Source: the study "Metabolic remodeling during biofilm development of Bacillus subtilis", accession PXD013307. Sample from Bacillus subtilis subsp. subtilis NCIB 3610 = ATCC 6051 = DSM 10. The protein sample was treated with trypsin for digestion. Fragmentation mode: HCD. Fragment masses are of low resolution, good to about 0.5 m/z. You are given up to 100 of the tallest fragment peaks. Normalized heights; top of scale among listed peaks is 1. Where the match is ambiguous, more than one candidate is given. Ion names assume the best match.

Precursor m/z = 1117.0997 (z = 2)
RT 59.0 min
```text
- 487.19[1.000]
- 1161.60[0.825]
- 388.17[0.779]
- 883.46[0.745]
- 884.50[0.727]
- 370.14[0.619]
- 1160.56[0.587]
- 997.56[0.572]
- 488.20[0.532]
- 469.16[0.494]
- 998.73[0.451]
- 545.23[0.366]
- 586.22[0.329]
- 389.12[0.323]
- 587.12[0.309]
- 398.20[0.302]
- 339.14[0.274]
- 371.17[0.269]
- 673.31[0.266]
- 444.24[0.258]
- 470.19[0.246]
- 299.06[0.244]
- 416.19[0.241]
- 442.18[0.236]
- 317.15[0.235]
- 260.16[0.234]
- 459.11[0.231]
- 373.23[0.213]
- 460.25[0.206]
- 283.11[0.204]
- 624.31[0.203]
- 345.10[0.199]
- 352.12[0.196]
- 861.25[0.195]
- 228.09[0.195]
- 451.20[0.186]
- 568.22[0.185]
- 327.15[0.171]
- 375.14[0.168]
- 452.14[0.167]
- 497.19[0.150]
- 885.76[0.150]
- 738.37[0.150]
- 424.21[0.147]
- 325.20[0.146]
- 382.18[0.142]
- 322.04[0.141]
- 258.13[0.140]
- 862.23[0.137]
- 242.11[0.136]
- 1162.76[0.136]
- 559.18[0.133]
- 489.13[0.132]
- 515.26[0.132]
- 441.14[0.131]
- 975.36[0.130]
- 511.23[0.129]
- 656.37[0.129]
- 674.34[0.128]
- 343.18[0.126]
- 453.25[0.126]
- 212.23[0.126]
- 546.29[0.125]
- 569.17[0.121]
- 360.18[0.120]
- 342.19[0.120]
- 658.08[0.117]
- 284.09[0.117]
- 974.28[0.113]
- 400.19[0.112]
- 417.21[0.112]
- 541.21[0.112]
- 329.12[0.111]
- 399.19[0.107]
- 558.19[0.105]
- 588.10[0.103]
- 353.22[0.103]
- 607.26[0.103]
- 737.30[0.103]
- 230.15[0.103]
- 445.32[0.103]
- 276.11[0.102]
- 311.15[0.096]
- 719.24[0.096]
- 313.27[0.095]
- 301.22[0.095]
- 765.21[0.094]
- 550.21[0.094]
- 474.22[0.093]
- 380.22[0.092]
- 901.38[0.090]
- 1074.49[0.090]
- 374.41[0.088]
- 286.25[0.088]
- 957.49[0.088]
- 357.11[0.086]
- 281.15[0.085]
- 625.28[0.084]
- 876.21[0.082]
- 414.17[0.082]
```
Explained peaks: 260.16 = y2 +LK, 373.23 = y3 +L, 444.24 = y4 +A, 545.23 = y5 +T, 673.31 = y6 +Q, 883.46 = y8 +PI, 997.56 = y9 +N, 1160.56 = y10 +Y, 230.15 = b3 +AAS, 317.15 = b4 +S, 388.17 = b5 +A, 487.19 = b6 +V, 586.22 = b7 +V, 861.25 = b9 +C[Carbamidomethyl]D, 242.11 = y2-H2O, 656.37 = y6-NH3, 299.06 = b4-H2O, 370.14 = b5-H2O, 469.16 = b6-H2O, 568.22 = b7-H2O, 445.32 = y4 13C, 546.29 = y5 13C, 674.34 = y6 13C, 862.23 = b9 13C, 998.73 = y9 13C
First choice: AASSAVVC[Carbamidomethyl]DIVYNPIQTALLK (99%)
Mass error: +1.1 ppm | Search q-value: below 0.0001 | Protein match: Shikimate dehydrogenase (NADP(+)) (aroE, P54374) | Location: 210-230 | Taxon: Bacillus subtilis